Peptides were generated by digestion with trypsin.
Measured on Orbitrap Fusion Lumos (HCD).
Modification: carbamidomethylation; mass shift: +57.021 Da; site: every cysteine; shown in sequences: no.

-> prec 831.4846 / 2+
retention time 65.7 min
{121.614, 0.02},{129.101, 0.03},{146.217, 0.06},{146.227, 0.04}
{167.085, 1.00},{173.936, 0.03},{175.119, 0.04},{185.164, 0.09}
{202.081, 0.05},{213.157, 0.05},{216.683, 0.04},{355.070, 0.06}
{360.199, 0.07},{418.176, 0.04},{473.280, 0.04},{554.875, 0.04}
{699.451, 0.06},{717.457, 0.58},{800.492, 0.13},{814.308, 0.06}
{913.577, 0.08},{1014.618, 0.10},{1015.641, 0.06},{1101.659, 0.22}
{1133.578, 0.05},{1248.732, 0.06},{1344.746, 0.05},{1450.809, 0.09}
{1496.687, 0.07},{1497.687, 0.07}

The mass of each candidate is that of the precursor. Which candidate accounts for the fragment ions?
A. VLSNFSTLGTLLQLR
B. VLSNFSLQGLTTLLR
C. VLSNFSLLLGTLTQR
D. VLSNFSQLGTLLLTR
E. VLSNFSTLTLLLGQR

E, peptide VLSNFSTLTLLLGQR. How many b and y ions does each candidate match? 7 for A, 5 for B, 5 for C, 5 for D and 10 for E.

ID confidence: 99%
Peaks accounted for: 175.119 = y1 | 360.199 = y3 | 473.280 = y4 | 699.451 = y6 | 800.492 = y7 | 913.577 = y8 | 1014.618 = y9 | 1101.659 = y10 | 1248.732 = y11 | 213.157 = b2 | 1344.746 = y12-H2O | 185.164 = a2